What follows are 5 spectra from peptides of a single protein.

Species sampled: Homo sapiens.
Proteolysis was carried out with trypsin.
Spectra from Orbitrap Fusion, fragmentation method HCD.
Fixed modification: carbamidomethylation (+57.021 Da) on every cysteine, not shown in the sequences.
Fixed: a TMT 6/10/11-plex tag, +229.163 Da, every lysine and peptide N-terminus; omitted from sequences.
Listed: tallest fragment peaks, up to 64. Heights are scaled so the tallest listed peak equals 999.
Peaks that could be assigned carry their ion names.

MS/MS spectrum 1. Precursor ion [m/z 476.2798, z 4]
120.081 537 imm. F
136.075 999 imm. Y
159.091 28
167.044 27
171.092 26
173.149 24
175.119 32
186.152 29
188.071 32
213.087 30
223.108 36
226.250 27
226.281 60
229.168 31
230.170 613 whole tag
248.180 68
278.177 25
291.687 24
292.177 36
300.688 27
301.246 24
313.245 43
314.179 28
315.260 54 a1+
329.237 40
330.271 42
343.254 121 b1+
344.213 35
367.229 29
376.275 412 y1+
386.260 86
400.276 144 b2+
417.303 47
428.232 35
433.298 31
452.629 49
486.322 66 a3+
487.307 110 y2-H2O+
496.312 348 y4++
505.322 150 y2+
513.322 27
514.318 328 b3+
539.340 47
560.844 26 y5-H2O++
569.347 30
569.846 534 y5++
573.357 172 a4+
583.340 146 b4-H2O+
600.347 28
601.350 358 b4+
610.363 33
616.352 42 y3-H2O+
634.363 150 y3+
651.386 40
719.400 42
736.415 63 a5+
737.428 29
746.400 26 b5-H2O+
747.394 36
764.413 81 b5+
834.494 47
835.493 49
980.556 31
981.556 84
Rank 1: IGNSYFKEEK
Estimated probability: 99%
Other contenders: nothing close

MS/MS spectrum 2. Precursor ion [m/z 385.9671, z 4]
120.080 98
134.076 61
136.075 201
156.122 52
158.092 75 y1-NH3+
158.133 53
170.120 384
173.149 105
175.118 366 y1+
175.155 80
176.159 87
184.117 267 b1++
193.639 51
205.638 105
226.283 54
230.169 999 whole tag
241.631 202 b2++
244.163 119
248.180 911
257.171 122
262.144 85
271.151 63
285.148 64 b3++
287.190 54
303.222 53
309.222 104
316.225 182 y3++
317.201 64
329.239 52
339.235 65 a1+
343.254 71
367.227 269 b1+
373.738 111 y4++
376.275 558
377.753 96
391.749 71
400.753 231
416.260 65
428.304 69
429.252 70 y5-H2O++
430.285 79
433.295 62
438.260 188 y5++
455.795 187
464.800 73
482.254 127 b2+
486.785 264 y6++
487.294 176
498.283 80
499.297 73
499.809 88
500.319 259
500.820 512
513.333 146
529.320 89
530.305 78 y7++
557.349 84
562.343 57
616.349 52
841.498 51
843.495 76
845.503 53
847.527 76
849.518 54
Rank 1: HDSPEDVKR
Estimated probability: 99%
Other contenders: nothing close

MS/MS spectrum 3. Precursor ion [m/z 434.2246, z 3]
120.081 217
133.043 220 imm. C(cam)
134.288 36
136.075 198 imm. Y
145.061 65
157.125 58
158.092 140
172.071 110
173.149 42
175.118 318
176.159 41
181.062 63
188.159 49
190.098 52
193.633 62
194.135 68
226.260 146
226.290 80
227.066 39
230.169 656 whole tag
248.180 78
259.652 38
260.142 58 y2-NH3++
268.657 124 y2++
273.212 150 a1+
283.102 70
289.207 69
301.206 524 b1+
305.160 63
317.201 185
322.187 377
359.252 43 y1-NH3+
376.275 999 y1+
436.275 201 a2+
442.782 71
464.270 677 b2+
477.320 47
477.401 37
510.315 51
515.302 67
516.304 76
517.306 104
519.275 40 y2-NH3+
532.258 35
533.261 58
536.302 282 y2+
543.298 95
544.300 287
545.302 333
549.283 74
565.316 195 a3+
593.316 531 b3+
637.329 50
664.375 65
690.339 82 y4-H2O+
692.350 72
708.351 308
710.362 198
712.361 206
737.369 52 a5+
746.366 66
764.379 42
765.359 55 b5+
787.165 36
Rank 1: AYEDGCK
Estimated probability: 99%
Other contenders: nothing close

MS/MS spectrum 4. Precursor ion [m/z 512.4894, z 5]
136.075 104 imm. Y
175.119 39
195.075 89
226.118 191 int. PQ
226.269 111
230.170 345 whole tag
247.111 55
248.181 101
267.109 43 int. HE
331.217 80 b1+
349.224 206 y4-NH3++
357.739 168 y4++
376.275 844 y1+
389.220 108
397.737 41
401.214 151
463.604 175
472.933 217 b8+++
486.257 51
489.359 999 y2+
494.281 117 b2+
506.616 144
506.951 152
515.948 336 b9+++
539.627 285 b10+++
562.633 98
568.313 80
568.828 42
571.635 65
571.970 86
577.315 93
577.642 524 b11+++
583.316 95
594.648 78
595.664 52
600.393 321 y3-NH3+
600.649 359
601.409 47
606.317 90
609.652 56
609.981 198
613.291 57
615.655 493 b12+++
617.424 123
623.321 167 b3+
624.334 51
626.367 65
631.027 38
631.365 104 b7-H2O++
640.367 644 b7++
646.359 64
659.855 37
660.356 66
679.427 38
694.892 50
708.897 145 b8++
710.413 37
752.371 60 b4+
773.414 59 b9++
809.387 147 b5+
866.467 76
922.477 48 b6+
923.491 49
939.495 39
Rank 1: TYEEGLKHEANNPQLK
Estimated probability: 99%
Other contenders: nothing close

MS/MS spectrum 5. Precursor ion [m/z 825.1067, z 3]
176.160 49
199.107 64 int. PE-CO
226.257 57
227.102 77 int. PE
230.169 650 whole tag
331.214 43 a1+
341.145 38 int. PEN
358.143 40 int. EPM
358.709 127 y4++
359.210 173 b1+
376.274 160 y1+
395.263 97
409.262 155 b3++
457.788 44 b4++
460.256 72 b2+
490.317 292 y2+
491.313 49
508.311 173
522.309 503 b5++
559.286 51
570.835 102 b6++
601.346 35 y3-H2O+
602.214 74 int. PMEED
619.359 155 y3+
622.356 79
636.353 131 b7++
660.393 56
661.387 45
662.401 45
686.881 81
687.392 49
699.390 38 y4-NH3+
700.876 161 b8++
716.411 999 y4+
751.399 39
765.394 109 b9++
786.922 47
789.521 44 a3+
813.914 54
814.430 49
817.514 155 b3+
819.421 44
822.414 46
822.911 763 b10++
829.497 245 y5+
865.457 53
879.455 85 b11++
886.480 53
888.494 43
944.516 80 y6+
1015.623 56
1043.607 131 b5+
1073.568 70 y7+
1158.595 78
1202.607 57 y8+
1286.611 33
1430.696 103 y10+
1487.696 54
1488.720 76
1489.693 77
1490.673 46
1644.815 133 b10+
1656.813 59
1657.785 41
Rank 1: ETKPEPMEEDLPENK
Estimated probability: 99%
Other contenders: nothing close

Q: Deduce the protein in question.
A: Stress-induced-phosphoprotein 1 (STIP1, P31948).

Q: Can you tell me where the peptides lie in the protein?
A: AYEDGCK (57-63), TYEEGLKHEANNPQLK (94-109), ETKPEPMEEDLPENK (208-222), IGNSYFKEEK (306-315), HDSPEDVKR (479-487).

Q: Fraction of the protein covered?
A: Sequence coverage is 10% (57 of 543 residues).